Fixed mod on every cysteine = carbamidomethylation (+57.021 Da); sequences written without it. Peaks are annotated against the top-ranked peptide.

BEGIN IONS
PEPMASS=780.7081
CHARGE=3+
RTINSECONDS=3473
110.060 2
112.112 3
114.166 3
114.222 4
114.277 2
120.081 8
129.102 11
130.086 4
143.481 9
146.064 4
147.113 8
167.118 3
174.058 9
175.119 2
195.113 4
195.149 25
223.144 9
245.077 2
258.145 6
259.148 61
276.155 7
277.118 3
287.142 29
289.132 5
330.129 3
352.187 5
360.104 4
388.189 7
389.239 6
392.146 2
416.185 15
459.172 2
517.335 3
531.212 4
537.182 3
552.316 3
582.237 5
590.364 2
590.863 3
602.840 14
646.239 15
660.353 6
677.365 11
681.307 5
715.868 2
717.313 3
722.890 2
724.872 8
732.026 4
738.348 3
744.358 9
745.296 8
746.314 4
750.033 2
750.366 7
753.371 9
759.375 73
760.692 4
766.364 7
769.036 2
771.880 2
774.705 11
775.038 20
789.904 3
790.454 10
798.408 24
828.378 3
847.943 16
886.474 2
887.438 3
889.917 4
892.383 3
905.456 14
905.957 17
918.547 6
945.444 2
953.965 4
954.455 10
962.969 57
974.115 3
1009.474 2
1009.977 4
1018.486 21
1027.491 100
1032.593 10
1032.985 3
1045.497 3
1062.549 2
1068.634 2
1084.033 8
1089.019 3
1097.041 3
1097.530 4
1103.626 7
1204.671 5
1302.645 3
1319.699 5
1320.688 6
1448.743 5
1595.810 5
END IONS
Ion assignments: 120.081 [imm(F)], 129.102 [y1-H2O], 130.086 [y1-NH3], 146.064 [a1], 147.113 [y1], 174.058 [b1], 223.144 [b2-CH4SO], 245.077 [ED internal], 258.145 [y2-H2O], 259.148 [a2], 276.155 [y2], 277.118 [FE internal], 287.142 [b2], 289.132 [CK internal], 330.129 [DDV internal], 352.187 [b3-CH4SO], 360.104 [EDD internal], 388.189 [a3], 389.239 [y3], 392.146 [FED internal], 416.185 [b3], 459.172 [EDDV internal], 517.335 [y4], 531.212 [b4], 552.316 [y9^2], 582.237 [b5-CH4SO], 602.840 [y10^2], 646.239 [b5], 660.353 [y11^2], 677.365 [y5], 681.307 [b6-CH4SO], 715.868 [y12-H2O^2], 724.872 [y12^2], 759.375 [parent-CH4SO^3], 774.705 [parent-H2O^3], 775.038 [parent-NH3^3], 790.454 [y6], 798.408 [y13^2], 828.378 [b7-CH4SO], 847.943 [y14^2], 892.383 [b7], 905.456 [y15^2], 905.957 [y15^2 iso1], 918.547 [y7], 953.965 [y16-H2O^2], 954.455 [y16-NH3^2], 962.969 [y16^2], 1018.486 [y17-H2O^2], 1027.491 [y17^2], 1032.593 [y8], 1032.985 [b17^2], 1084.033 [y18^2], 1103.626 [y9], 1204.671 [y10], 1319.699 [y11], 1448.743 [y12], 1595.810 [y13]
Proposed peptide: (+26.02)-M(+15.99)LEDDVFEDTANKICKLEK, 90%
Mods: an acetaldehyde adduct on the N-terminus and oxidation on M1 | Calculated mass: 2339.1025 Da | Intensity explained: 80% | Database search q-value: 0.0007 | Protein match: Chromosome condensation protein dpy-27 (dpy-27, P48996) | Taxon: Caenorhabditis elegans | Order not fixed by the main ion series: none

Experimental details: Species: Caenorhabditis elegans. Recorded for this sample: treatment: BS3 cross-linking; dose: 0.5 mM BS3; extract: in-gel trypsin digest of cross-linked bands. The proteins were cleaved with trypsin. Run on Orbitrap Ascend.